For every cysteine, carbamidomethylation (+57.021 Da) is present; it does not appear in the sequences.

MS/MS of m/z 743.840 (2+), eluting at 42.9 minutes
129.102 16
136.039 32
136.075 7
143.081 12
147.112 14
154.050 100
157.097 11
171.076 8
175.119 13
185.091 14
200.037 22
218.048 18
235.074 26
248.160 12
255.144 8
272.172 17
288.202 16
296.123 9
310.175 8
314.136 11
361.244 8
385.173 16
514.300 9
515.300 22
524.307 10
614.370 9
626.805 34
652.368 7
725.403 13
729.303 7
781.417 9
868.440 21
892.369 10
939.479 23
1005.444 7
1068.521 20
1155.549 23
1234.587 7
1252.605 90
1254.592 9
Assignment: SM[+15.9949]PSEASEQYLTK
Confidence in the match: confident, 99%
Mods: oxidation on M2 | Calculated mass: 1485.6657 Da | Intensity explained: 53% | Bond coverage: 10 of 12 | Source protein: Neuronal cell adhesion molecule (Nrcam, Q810U4) | Protein positions: 724-736 | Order taken from the database: S1-M2, S7-E8
Assignments: {"1252.605": "y11", "626.805": "y11(2+)", "235.074": "b2", "1155.549": "y10", "939.479": "y8", "868.440": "y7", "1068.521": "y9", "385.173": "int(PSEA)", "129.102": "y1-18", "185.091": "int(PS)", "147.112": "y1", "248.160": "y2", "157.097": "int(PS-28)", "314.136": "int(PSE)", "524.307": "y4", "296.123": "int(PSE-18)", "171.076": "b2-64", "361.244": "y3", "652.368": "y5", "1234.587": "y11-18", "136.075": "imm. Y"}

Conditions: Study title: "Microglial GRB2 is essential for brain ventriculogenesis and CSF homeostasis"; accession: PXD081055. Origin (species): Mus musculus. Conditions of this sample: material: whole brain; genotype: wild type (Grb2 fl/fl control). Protein digestion was performed with trypsin. Which instrument and fragmentation? Q Exactive Plus and HCD.